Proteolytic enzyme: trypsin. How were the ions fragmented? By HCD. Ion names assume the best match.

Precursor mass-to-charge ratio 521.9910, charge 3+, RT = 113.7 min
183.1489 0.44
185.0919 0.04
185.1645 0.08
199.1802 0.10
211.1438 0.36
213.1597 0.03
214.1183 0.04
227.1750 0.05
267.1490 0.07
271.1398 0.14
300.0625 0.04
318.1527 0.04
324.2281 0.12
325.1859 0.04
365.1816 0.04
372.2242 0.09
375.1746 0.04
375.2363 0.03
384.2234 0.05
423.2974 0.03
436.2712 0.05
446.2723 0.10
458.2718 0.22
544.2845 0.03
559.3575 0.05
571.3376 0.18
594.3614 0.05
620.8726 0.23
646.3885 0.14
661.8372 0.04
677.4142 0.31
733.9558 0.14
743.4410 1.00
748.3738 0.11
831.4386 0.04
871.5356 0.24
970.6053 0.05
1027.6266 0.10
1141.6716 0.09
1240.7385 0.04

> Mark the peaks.
  375.2363 y(3) +TVR
  446.2723 y(4) +A
  559.3575 y(5) +I
  646.3885 y(6) +S
  743.4410 y(7) +P
  372.2242 y(7)++
  871.5356 y(8) +K
  436.2712 y(8)++
  970.6053 y(9) +V
  1027.6266 y(10) +G
  1141.6716 y(11) +N
  571.3376 y(11)++
  1240.7385 y(12) +V
  620.8726 y(12)++
  677.4142 y(13)++ +I
  733.9558 y(14)++ +L
  211.1438 b(2) +PL
  324.2281 b(3) +I
  423.2974 b(4) +V
  594.3614 b(6) +NG
  183.1489 a(2)
  185.0919 internal PS
  185.1645 internal IV-CO
  199.1802 internal LI-CO
  213.1597 internal IV
  214.1183 internal VN
  227.1750 internal LI
  271.1398 internal VNG
  384.2234 internal IVNG

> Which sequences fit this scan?
PLIVNGVKPSIATVR
Match confidence: very high, 99%

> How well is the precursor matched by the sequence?
Error +0.2 ppm vs. calculated m/z 521.9909.

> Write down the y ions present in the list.
y3, y4, y5, y6, y7, y8, y9, y10, y11, y12, y13 and y14.

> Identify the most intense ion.
Identity of m/z 743.4410: y(7) - the last 7 residues (PSIATVR), charge 1+.

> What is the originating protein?
Phosphate-binding protein (CT0895, Q8KDZ9), residues 210 to 224.